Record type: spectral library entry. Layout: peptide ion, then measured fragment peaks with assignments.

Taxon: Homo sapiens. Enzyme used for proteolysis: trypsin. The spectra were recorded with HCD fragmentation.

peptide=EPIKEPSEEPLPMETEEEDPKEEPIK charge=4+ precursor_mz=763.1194
102.06/26% [a1] 116.07/5%
120.08/6% 129.10/24% [y1-18]
130.09/7% [y1-17] 136.08/7%
147.11/15% [y1] 153.10/11%
183.15/32% [internal PI-28] 201.11/16% [internal PM-28]
209.09/7% [b2-18] 211.15/13% [internal PI]
227.10/9% [b2] 229.10/13% [internal PM]
235.11/13% 241.08/4% [internal EE-18]
259.09/5% [internal EE] 263.10/17%
294.18/5% 334.14/18%
357.25/15% [y3] 358.14/13% [internal PME]
420.75/26% [y7^2] 443.18/10% [internal EPSE]
459.19/4% [internal PMET] 486.29/6% [y4]
511.25/6% [b9-18^2] 559.77/5% [b10-18^2]
561.31/4% 579.32/19% [b5-18]
596.32/5% 600.95/41% [y15^3]
626.44/15% 631.84/7%
700.32/11% 717.27/5% [internal PMETEE]
722.34/6% [y12^2] 745.39/5%
756.63/9% 786.87/13% [y13^2]
840.48/28% [y7] 842.51/6%
852.39/11% [y14^2] 874.43/5%
891.91/7% [y15-18^2] 892.44/25% [b8-18]
894.43/6% 900.92/100% [y15^2]
910.45/4% 957.46/8% [y16^2]
961.35/19% 1003.47/6%
1005.99/12% [y17^2] 1021.49/39% [b9-18]
1028.57/15% 1039.50/9% [b9]
1084.55/5% 1191.63/4%
1213.61/9% [y10] 1231.62/9% [b11-18]
1249.62/5% 1443.69/9% [y12]
1444.65/5% 2852.48/8%
Match probability: 99%

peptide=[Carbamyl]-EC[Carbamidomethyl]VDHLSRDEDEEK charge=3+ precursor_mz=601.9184
129.07/19% 129.10/97% [y1-18]
130.09/80% [y1-17] 133.04/52% [C(cam) immonium]
145.06/61% [a1] 147.11/100% [y1]
173.06/58% [b1] 175.12/43%
225.10/15% [internal DH-28] 232.11/43% [internal C[Carbamidomethyl]V-28]
240.13/29% 242.08/16%
253.10/22% [internal DH] 258.14/56% [y2-18]
260.11/17% [internal C[Carbamidomethyl]V] 260.20/38%
270.15/19% 272.07/28%
272.16/31% 276.16/51% [y2]
288.20/36% 315.20/18%
325.19/15% 331.23/24%
333.09/27% [b2] 343.20/84%
387.13/16% 387.19/41% [y3-18]
402.27/28% 456.28/17%
458.28/31% 504.22/25% [y8^2]
544.90/25% 547.74/15%
560.76/26% [y9^2] 581.58/35%
584.31/15% 596.24/36% [precursor-17^3]
614.26/31% 629.29/77% [y10^2]
649.27/14% [y5] 667.22/14%
669.77/36% 678.30/19% [y11-17^2]
678.78/33% 686.80/52% [y11^2]
691.77/47% [b11-17^2] 716.32/19%
721.45/16% 734.29/25%
736.34/48% [y12^2] 743.30/24%
756.29/16% [b12-17^2] 789.36/21%
816.35/30% [y13^2] 816.85/41% [y13^2 13C]
853.38/19% 944.39/23%
968.41/28% 982.43/16%
1007.43/24% [y8] 1067.48/16%
1120.52/17% [y9] 1226.50/17%
Match probability: 99%

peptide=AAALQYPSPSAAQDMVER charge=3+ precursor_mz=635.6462
101.07/33% [Q immonium] 102.06/22% [E immonium]
115.09/30% [a2] 120.08/45%
129.10/53% 130.09/16%
136.08/62% [Y immonium] 140.07/15%
143.08/47% [b2] 147.11/33%
155.08/17% 157.10/14%
167.08/19% 169.10/16%
169.13/17% 173.13/21%
175.12/28% [y1] 185.09/45%
187.11/55% 200.14/20%
201.12/14% 213.09/37%
214.12/58% [b3] 215.10/17%
228.14/18% 231.10/27%
242.15/45% 256.13/15% [internal PSA]
260.20/18% 264.13/15%
280.17/16% 299.21/23% [a4]
308.16/17% 313.19/16% [internal ALQ]
326.17/28% 327.20/19% [b4]
329.14/15% 343.20/16%
361.25/19% 403.23/18% [y3]
454.23/22% 455.26/23% [b5]
489.30/18% 534.27/27% [y4]
552.26/63% [y10^2] 611.31/19%
618.33/25% [b6] 649.30/55% [y5]
742.43/21% 760.33/15% [y6-17]
777.36/53% [y6] 799.44/100%
847.48/19% 848.40/44% [y7]
910.47/41% 919.43/27% [y8]
927.50/48% 938.55/56%
939.54/19% 967.53/24%
1006.47/25% [y9] 1040.58/20%
1103.52/31% [y10] 1287.59/14% [y12]
Match probability: 99%

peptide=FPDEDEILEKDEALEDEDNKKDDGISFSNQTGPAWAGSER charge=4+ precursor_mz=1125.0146
120.08/46% [F immonium] 129.10/14%
159.09/8% [W immonium] 175.12/26% [y1]
187.07/11% 207.11/9%
213.09/14% [internal PD] 217.13/24% [a2]
232.08/8% 245.08/10% [internal DE]
245.13/13% [b2] 246.16/8%
304.16/6% [y2] 342.13/14% [internal PDE]
347.10/9% 360.16/16% [b3]
373.14/10% 418.14/8%
448.21/39% [y4] 457.16/15% [internal PDED]
460.29/14% 489.20/11% [b4]
519.25/54% [y5] 533.17/7%
586.20/20% [internal PDEDE] 604.21/20%
632.34/21% 686.34/6%
689.29/8% 699.28/16% [internal PDEDEI]
705.33/36% [y6] 715.26/7% [b6-18]
717.29/17% 733.27/12% [b6]
760.39/13% 776.37/12% [y7]
812.37/7% 818.36/11% [a7]
846.35/16% [b7] 873.42/74% [y8]
877.32/7% 888.45/23%
930.44/100% [y9] 959.44/11% [b8]
1001.54/16% 1031.49/74% [y10]
1088.47/10% [b9] 1130.58/19%
1142.53/7% [y11-17] 1159.55/15% [y11]
1259.62/25% 1273.59/15% [y12]
1343.60/7% [y13-17] 1360.62/14% [y13]
1361.63/15% [y13 13C] 1372.71/15%
1373.71/15% 1515.71/10%
1531.68/7% [b13] 1532.74/43%
1533.74/62% 1594.74/10% [y15]
1645.82/15% 1716.86/7%
Match probability: 99%

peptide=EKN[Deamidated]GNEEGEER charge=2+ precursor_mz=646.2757
102.06/3% [a1] 110.07/3%
127.05/4% 128.07/7%
129.10/95% 131.12/2%
132.04/2% 147.11/8%
153.20/2% 157.41/2%
158.09/2% [y1-17] 172.07/3% [internal GN]
175.12/14% [y1] 176.05/2%
222.12/9% 223.11/2%
240.14/67% [b2-18] 242.15/10%
247.91/2% 258.15/14% [b2]
276.16/9% 296.17/9%
297.82/2% 304.16/14% [y2]
355.16/4% [b3-18] 363.63/2%
371.19/4% 373.18/5% [b3]
387.19/7% 396.88/2%
405.20/11% 490.23/15% [y4]
498.26/2% 500.23/3%
509.19/2% [y9-17^2] 513.58/2%
516.23/7% 544.73/4%
545.23/4% 559.22/2% [b10^2]
573.74/2% 581.75/18% [y10^2]
606.81/2% 619.26/10% [y5]
628.26/8% 628.35/3%
636.76/2% 637.27/73% [precursor-18^2]
748.31/7% [y6] 862.35/4% [y7]
919.37/22% [y8] 951.39/3%
1016.39/7% [y9-18] 1034.40/100% [y9]
1215.44/2%
Match probability: 99%